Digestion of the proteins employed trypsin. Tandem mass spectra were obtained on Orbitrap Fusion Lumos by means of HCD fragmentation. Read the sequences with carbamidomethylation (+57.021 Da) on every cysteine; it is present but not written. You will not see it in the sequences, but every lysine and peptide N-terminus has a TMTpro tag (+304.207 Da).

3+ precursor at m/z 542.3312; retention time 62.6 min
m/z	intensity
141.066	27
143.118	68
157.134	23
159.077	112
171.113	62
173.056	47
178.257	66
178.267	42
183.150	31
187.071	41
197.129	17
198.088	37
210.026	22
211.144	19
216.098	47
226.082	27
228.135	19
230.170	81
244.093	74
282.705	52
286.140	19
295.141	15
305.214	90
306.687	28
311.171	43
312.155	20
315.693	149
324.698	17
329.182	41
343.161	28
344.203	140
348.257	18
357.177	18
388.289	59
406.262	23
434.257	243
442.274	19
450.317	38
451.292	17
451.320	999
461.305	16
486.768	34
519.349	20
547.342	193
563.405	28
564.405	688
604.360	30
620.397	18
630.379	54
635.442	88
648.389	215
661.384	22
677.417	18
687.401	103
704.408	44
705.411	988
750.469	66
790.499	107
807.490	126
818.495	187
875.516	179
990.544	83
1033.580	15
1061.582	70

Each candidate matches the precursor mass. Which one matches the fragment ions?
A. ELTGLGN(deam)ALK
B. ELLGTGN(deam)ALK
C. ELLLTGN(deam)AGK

The answer is ELTGLGN(deam)ALK, option A. b and y ions that find a matching peak: 14 for A, 12 for B and 3 for C.

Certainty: firm
Peak labels:
mz,ion
141.066,int(TG-H2O)
143.118,int(GL-CO)
159.077,int(TG)
171.113,int(GL)
173.056,int(GN(deam))
187.071,int(N(deam)A)
228.135,int(GLG)
244.093,int(GN(deam)A)
282.705,y2++
286.140,int(LGN(deam))
305.214,tag ion
329.182,int(TGLG)
343.161,int(GLGN(deam))
357.177,int(LGN(deam)A)
406.262,a1+
434.257,b1+
451.320,y1+
519.349,a2+
547.342,b2+
564.405,y2+
620.397,a3+
630.379,b3-H2O+
635.442,y3+
648.389,b3+
677.417,a4+
687.401,b4-H2O+
705.411,b4+
750.469,y4+
790.499,a5+
807.490,y5+
818.495,b5+
875.516,b6+
990.544,b7+
1033.580,a8+
1061.582,b8+